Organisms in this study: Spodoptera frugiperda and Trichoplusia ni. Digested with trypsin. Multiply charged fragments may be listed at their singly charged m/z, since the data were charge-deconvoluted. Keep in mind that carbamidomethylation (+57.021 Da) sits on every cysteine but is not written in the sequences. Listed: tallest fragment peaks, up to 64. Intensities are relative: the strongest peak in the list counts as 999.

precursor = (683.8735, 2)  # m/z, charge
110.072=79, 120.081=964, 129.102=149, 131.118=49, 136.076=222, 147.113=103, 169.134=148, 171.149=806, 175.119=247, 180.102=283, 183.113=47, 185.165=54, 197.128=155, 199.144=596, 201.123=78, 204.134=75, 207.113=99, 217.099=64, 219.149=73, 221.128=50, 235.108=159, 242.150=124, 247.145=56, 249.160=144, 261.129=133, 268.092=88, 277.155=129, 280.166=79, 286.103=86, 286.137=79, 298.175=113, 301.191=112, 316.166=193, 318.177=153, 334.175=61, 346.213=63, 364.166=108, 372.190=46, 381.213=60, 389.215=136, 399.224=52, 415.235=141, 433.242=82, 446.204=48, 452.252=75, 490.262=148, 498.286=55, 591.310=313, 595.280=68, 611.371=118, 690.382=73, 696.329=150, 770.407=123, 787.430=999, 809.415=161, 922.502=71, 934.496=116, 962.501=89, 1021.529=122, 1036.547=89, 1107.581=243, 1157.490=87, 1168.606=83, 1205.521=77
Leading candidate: VVFSFPVTTANGK
ID confidence: 0.99
Elemental formula: C64H99N15O18 | Error: +2.3 ppm | Intensity explained: 66% | Bonds covered: 11 of 12 | Measured neutral mass: 1365.732 Da | Cleavage: one end was not made by the enzyme | Order not shown by the fragments: none
Peak identities: y1 (147.113); y2 (204.134); y3 (318.177); y4 (389.215); y5 (490.262); y6 (591.310); y7 (690.382); y8 (787.430); y9 (934.496); y10 (1021.529); y11 (1168.606); b2 (199.144); b3 (346.213); b4 (433.242); y1-H2O (129.102); y4-NH3 (372.190); y8-NH3 (770.407); b4-H2O (415.235); a2 (171.149); int(PV-CO) (169.134); int(VT-H2O) (183.113); int(PV) (197.128); int(VT) (201.123); int(FS-CO) (207.113); int(FS-H2O) (217.099); int(VF-CO) (219.149); int(FS) (235.108); int(VF) (247.145); int(PVT-H2O) (280.166); int(PVT) (298.175); int(VFS-H2O) (316.166); int(VFS) (334.175); int(PVTT) (399.224); immonium F (120.081)